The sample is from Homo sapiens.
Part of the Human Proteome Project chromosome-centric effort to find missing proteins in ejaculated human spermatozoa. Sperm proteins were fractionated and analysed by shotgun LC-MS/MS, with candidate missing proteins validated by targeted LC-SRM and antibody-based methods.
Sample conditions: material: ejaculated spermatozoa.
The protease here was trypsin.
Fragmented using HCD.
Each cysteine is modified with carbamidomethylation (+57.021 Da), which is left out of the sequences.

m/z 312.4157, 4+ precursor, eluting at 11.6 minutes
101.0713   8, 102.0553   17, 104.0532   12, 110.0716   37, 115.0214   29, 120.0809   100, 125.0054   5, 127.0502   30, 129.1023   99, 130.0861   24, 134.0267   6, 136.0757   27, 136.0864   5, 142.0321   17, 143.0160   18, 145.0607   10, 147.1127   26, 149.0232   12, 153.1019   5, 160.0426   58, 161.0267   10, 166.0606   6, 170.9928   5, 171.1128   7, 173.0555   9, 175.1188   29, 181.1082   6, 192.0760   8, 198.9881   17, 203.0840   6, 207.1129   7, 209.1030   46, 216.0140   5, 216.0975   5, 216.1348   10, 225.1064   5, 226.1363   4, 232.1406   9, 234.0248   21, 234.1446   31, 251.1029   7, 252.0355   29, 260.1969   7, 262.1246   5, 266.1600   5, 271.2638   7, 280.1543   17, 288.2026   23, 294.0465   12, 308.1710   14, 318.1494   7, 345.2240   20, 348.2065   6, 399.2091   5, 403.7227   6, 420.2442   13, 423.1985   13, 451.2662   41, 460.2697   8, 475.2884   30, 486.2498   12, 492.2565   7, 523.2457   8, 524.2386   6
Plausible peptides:
#1 AHVDEFKSVSK (very high, 99%)
Modified residues: none | Chemical formula: C55H87N15O18 | Calculated monoisotopic mass: 1245.6354 Da | Backbone bonds with an ion: 7 of 10 | From protein: UTP--glucose-1-phosphate uridylyltransferase (UGP2, Q16851) | Residues: 313-323 | Measured neutral mass: 1245.634 Da | Stretches of unproven order: A1-H2, F6-K7, S8-V9
Peaks accounted for: {"immonium E": 102.0553, "immonium H": 110.0716, "immonium F": 120.0809, "y1-H2O": 129.1023, "y1-NH3": 130.0861, "y1": 147.1127, "a2": 181.1082, "b2": 209.1030, "y2-H2O": 216.1348, "y2": 234.1446, "y5-NH3++": 266.1600, "b3": 308.1710, "y6++": 348.2065, "y7-H2O++": 403.7227, "y4": 420.2442, "b4": 423.1985}